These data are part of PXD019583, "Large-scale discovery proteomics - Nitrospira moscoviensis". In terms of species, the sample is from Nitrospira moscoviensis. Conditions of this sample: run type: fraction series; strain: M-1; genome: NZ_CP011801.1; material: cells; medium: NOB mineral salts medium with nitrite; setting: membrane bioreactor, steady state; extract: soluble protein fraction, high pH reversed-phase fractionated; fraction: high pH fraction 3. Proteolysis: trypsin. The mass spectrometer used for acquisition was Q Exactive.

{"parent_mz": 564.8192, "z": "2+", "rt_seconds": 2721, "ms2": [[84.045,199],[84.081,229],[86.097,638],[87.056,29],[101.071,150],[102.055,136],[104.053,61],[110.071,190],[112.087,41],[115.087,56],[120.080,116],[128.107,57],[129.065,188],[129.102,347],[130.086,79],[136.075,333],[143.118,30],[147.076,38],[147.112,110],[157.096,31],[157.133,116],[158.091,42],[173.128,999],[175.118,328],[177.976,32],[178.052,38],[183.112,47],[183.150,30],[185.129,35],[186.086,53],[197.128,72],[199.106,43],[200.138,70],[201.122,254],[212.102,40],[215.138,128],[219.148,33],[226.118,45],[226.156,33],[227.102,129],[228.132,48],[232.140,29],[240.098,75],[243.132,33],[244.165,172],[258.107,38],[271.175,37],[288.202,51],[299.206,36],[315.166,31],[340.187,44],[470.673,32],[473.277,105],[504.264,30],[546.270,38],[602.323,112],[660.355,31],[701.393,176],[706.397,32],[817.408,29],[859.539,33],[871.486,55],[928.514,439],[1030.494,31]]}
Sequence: TVGGLVEANIR (confidence 99%)
Theoretical neutral mass: 1127.6299 Da; Precursor mass error: -5.3 ppm; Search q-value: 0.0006; Source protein: Malto-oligosyltrehalose synthase (NITMOv2_3876, A0A0K2GH20); Protein positions: 252-262; Precursor neutral mass: 1127.624 Da
Labelled peaks: y1 (175.118); y2 (288.202); y4 (473.277); y5 (602.323); y6 (701.393); y8 (871.486); y9 (928.514); b2 (201.122); b4 (315.166); y1-17 (158.091); y2-17 (271.175); b2-18 (183.112); a2 (173.128); int VG-28 (129.102); int VG (157.096); int AN (186.086); int NI-28 (200.138); int NI (228.132); E-18 immonium (84.045); L/I immonium (86.097); N immonium (87.056); E immonium (102.055); R-17 immonium (112.087)